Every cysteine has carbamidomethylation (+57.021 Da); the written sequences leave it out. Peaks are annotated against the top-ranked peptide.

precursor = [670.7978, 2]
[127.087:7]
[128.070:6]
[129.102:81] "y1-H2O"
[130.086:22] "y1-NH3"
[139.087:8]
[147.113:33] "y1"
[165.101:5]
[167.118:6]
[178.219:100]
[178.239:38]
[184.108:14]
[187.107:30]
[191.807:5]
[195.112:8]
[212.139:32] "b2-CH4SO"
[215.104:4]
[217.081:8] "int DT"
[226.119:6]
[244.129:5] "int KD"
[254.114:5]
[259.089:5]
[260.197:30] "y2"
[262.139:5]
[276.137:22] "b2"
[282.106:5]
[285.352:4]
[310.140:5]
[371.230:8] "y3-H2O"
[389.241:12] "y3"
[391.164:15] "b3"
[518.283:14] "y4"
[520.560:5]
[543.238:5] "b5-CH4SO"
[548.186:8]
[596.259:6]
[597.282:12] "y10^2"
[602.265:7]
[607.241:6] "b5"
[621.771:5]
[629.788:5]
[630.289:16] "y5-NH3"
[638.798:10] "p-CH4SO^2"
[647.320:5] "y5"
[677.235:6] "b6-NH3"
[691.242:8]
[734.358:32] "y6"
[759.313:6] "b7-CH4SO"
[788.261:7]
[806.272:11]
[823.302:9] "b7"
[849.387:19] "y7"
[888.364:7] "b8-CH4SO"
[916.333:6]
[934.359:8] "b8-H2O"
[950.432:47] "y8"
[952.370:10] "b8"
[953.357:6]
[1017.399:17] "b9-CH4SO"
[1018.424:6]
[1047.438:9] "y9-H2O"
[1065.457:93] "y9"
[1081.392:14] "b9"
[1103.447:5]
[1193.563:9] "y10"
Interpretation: M(ox)KDTDSEEELK
Reliability: 99%
Also possible: none
Elemental formula: C53H89N13O25S | Monoisotopic mass: 1339.5813 Da | Precursor error: -0.2 ppm | Explained intensity: 64% | Cleavages seen: 10 of 10

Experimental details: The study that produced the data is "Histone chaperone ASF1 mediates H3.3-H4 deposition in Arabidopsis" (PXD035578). Source organism: Arabidopsis thaliana. Recorded for this sample: strain: Col-0; method: IP-MS, 140 min gradient, Orbitrap. The digest was prepared with trypsin. Precursors were fragmented using HCD.